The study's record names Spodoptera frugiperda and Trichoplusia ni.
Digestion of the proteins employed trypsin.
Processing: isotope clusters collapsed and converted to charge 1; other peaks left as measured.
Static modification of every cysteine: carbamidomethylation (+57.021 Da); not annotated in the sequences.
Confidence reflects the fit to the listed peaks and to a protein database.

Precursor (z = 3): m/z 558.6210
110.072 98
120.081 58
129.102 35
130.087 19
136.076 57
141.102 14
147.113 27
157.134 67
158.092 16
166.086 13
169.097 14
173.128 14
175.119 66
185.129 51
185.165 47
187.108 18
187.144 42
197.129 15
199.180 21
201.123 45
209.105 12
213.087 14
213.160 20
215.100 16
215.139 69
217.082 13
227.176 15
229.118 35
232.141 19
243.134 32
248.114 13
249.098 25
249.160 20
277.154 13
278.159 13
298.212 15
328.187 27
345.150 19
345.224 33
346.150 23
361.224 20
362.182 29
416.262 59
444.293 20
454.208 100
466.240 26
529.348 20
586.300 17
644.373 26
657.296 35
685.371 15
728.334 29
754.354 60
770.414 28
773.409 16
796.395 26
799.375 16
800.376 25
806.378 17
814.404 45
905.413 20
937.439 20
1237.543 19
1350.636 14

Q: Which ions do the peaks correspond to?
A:
110.072 imm. H
136.076 imm. Y
158.092 y1-NH3
175.119 y1
187.144 a2
197.129 b2-H2O
215.139 b2
232.141 y2
298.212 internal-LAI
345.224 y3
416.262 y4
529.348 y5
586.300 b5
644.373 y6
685.371 b6
773.409 y7

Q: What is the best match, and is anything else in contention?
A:
1) TLAHYVSEEDLAIGR [almost certain, 99%]

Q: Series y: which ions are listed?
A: y1, y2, y3, y4, y5, y6 and y7.

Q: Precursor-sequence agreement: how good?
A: Theoretical m/z = 558.6213, thus error = -0.5 ppm.

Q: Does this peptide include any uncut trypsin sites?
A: The peptide contains none.

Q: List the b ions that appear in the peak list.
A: b2, b5 and b6.